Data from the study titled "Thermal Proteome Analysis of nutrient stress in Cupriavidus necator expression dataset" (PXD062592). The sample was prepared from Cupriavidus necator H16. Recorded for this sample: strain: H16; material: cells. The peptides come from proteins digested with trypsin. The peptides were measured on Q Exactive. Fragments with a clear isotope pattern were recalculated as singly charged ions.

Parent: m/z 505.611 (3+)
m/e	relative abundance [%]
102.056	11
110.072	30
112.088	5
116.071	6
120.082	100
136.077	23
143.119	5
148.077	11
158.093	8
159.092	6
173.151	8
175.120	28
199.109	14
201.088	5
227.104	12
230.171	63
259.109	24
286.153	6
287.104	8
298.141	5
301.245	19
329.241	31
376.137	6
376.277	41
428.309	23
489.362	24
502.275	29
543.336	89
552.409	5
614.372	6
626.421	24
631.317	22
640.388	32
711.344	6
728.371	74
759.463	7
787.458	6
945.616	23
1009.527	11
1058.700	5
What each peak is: imm. E = 102.056 | imm. R-NH3 = 112.088 | imm. F = 120.082 | y1-NH3 = 158.093 | y1 = 175.120 | PE-CO internal = 199.109 | EA internal = 201.088 | PE internal = 227.104 | tag ion = 230.171 | y2-NH3 = 286.153 | PEA internal = 298.141 | a1 = 301.245 | b1 = 329.241 | b2 = 428.309 | y4 = 502.275 | b3 = 543.336 | y5 = 631.317 | b4 = 640.388 | y6-NH3 = 711.344 | y6 = 728.371 | a5 = 759.463 | b5 = 787.458
Interpretation: [+229.1629]-VVDPFPEAQQR, near certain, 99%
Share of listed intensity explained: 69%; Source protein: Pyrroline-5-carboxylate reductase (proC, Q0K740); Species: Cupriavidus necator; Order not shown by the fragments: A8-Q10